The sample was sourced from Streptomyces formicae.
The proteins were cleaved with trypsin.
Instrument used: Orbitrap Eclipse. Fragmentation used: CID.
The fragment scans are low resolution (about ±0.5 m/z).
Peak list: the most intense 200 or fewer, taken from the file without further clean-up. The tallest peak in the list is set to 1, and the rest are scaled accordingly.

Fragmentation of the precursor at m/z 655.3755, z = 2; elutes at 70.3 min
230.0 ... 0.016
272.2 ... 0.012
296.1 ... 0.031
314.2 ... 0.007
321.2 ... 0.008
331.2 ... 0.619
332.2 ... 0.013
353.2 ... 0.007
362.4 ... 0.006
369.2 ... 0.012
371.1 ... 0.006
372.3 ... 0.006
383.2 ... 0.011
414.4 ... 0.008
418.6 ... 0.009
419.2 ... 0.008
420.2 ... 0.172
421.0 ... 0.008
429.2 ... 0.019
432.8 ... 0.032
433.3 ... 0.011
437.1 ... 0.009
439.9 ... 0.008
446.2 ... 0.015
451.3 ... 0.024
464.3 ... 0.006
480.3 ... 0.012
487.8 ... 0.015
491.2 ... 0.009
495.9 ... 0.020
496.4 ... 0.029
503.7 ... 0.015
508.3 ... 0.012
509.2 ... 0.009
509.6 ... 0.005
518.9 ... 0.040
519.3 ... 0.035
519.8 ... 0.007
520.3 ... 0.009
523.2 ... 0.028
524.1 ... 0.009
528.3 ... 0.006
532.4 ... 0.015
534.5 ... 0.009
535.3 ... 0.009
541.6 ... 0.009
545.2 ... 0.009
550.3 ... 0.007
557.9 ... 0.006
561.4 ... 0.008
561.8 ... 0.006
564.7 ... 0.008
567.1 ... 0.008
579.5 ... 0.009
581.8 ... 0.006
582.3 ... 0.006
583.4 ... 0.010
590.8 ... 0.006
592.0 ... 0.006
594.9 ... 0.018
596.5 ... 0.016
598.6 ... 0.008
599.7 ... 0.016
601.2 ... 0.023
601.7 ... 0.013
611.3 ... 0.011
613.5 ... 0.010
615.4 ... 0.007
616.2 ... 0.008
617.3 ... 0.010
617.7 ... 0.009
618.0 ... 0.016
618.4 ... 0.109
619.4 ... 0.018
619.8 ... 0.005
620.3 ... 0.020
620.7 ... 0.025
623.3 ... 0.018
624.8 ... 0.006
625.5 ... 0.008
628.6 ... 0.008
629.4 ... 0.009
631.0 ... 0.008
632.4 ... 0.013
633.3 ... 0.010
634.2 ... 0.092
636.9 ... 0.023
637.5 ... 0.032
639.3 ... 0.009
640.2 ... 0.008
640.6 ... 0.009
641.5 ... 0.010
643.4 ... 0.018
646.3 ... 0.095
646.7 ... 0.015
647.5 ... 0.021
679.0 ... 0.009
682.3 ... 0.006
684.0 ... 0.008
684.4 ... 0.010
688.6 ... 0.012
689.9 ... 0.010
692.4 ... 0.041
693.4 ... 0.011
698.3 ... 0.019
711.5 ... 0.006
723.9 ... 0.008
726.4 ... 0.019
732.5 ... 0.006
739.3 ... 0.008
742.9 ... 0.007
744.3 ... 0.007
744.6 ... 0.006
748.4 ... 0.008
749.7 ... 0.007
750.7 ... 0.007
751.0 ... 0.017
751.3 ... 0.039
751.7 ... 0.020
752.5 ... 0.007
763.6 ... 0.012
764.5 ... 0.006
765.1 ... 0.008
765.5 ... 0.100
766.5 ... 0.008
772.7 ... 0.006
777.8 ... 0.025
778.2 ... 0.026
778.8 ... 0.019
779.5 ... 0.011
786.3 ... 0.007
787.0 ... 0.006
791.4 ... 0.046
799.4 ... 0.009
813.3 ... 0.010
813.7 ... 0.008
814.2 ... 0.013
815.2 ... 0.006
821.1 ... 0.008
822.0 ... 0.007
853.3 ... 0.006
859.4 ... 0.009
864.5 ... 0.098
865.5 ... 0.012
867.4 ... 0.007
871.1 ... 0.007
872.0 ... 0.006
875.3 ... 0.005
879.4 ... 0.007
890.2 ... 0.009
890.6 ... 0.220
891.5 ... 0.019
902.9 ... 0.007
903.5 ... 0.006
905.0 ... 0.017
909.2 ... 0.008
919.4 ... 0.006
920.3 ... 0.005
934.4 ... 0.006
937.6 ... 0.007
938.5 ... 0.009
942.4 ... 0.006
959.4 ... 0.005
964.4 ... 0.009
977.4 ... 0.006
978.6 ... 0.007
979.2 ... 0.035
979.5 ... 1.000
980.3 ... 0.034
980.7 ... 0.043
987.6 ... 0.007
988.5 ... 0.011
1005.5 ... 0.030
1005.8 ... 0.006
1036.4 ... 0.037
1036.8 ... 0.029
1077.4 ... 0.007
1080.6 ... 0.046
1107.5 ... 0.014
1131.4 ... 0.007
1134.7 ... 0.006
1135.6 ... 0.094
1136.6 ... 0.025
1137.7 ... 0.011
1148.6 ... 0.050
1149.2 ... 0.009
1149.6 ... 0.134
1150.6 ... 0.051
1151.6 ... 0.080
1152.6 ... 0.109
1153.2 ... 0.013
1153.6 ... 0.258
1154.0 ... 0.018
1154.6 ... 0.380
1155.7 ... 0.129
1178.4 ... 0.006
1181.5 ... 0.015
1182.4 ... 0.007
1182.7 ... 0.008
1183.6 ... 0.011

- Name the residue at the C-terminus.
  R, arginine.

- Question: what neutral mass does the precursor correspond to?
  (m/z − 1.00728) × 2 = 1308.736 Da.

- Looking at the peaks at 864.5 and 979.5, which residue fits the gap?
  Between the peaks lies a gap of 115.0, matching aspartate (D), for which the residue mass is 115.0.

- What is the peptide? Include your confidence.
  [+304.2071]-DVVFVDGVR, 99%

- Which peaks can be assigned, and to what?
  331.2 [y3], 420.2 [b1], 519.3 [b2], 618.4 [b3], 619.4 [b3 M+1], 646.3 [p-H2O^2+], 692.4 [y6], 693.4 [y6 M+1], 765.5 [b4], 766.5 [b4 M+1], 791.4 [y7], 864.5 [b5], 865.5 [b5 M+1], 890.6 [y8], 891.5 [y8 M+1], 979.5 [b6], 1135.6 [b8], 1136.6 [b8 M+1]

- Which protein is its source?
  3-ketoacyl-CoA thiolase (KY5_6198c, A0A291QI74), residues 7 to 15; it is shared, with other genes numbering 1.

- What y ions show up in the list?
  y3, y6, y7 and y8.

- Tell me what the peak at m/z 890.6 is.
  m/z 890.6 represents y8, namely the last 8 residues (VVFVDGVR), charge 1+.

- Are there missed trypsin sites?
  No missed sites.